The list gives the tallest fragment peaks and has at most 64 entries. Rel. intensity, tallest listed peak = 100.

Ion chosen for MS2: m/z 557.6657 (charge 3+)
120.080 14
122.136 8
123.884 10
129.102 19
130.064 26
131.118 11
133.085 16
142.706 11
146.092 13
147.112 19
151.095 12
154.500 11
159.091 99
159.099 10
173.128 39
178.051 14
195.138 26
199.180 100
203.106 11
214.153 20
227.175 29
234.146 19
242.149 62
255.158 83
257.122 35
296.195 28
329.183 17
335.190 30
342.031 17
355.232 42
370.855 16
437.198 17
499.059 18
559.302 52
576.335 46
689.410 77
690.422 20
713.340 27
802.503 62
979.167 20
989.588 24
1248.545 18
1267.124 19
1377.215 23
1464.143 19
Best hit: LISIQQWLIQLTSK, probability 0.99
Mass error: -0.8 ppm
Matched intensity: 58%
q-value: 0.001
Order not fixed by the main ion series: S3-W7, Q10-L11
Interpreted peaks: {"y1-18": 129.102, "y1": 147.112, "imm. W": 159.091, "a2": 199.180, "int. IQ-28": 214.153, "b2": 227.175, "y2": 234.146, "int. IQ": 242.149, "int. QQ": 257.122, "b3-18": 296.195, "int. SIQ": 329.183, "y3": 335.190, "int. LIQ": 355.232, "y5-17": 559.302, "y5": 576.335, "y6": 689.410, "y7": 802.503}

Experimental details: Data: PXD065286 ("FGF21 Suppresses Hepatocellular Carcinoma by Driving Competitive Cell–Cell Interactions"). Derived from Canis lupus familiaris. Sample conditions: strain: MDCK; material: cells; genotype: FLAG-tagged ASK1 stable expression with tetracycline-inducible Scrib shRNA; extract: biotin switch, anti-FLAG immunoprecipitation of ASK1, trypsin digest. The protease used was trypsin. What were the spectra measured on? Q Exactive.